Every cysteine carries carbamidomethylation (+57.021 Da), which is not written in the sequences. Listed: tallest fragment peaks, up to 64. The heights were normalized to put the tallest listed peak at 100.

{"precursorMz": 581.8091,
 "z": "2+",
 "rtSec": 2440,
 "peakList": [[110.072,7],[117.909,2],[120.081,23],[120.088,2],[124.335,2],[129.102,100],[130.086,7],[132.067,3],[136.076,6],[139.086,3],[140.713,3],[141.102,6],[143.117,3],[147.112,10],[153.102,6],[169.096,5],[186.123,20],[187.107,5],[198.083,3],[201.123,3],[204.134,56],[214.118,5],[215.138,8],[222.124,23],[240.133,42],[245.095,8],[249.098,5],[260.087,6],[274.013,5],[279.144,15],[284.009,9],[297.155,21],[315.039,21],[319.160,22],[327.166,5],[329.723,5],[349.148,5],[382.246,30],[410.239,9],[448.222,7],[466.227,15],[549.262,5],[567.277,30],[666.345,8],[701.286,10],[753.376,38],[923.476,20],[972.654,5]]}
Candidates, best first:
* (-17.03)-QKGLSVTFDGK	almost certain
Mods: cyclisation to pyroglutamate on the N-terminus | Formula: C52H83N13O17 | Theoretical neutral mass: 1161.6030 Da | Precursor mass error: +0.6 ppm | Species: Homo sapiens | Neutral mass: 1161.604 Da | Residues whose order the peaks leave open: Q1-K2
Annotation:
y(1)+: 147.11
y(2)+: 204.13
y(3)+: 319.16
y(4)+: 466.23
y(5)+: 567.28
y(6)+: 666.35
y(7)+: 753.38
y(9)+: 923.48
b(2)+: 240.13
b(3)+: 297.16
b(4)+: 410.24
y(1)-H2O+: 129.10
y(1)-NH3+: 130.09
y(2)-H2O+: 186.12
y(2)-NH3+: 187.11
y(4)-H2O+: 448.22
y(5)-H2O+: 549.26
b(2)-H2O+: 222.12
b(3)-H2O+: 279.14
a(4)+: 382.25
internal LS: 201.12
Imm-F: 120.08

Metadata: Biological source: Homo sapiens. Proteolysis: trypsin. The peptide ions were fragmented by HCD.